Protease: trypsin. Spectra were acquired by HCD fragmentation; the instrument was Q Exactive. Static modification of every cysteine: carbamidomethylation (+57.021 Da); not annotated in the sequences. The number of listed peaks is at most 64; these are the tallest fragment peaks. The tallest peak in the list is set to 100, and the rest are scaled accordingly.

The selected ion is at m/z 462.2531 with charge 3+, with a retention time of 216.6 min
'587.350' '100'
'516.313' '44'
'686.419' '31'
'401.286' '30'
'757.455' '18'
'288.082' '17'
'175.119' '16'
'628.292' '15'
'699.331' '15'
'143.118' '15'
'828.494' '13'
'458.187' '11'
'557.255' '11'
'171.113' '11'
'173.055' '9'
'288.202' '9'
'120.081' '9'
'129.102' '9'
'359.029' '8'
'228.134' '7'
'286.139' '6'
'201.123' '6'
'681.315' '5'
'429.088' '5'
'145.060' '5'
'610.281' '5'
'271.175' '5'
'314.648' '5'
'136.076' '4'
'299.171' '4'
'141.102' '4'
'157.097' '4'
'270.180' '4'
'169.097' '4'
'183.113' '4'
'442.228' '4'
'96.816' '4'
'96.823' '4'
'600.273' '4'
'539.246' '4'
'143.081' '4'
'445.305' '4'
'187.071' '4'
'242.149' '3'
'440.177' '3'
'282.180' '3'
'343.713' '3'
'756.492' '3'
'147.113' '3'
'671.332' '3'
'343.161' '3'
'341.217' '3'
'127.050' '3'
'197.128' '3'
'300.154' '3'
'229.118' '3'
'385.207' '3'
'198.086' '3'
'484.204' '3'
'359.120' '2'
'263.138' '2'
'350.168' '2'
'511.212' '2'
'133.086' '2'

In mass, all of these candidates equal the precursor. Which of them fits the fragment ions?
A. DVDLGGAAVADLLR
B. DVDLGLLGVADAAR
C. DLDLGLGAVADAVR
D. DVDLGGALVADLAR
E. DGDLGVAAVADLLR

E, which is DGDLGVAAVADLLR.

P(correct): 99%
Peaks accounted for: 129.102 internal GV-28 | 143.081 internal AA | 143.118 internal LG-28 | 145.060 a2 | 157.097 internal GV | 171.113 internal LG | 173.055 b2 | 175.119 y1 | 187.071 internal AD | 201.123 internal DL-28 | 228.134 internal GVA | 229.118 internal DL | 242.149 internal VAA | 270.180 internal LGV | 271.175 y2-17 | 286.139 internal GDL | 288.082 b3 | 288.202 y2 | 299.171 internal GVAA | 300.154 internal ADL | 341.217 internal LGVA | 343.161 internal GDLG | 343.713 y6^2 | 385.207 internal DLGV | 401.286 y3 | 440.177 b5-18 | 458.187 b5 | 516.313 y4 | 539.246 b6-18 | 557.255 b6 | 587.350 y5 | 610.281 b7-18 | 628.292 b7 | 671.332 a8 | 681.315 b8-18 | 686.419 y6 | 699.331 b8 | 757.455 y7 | 828.494 y8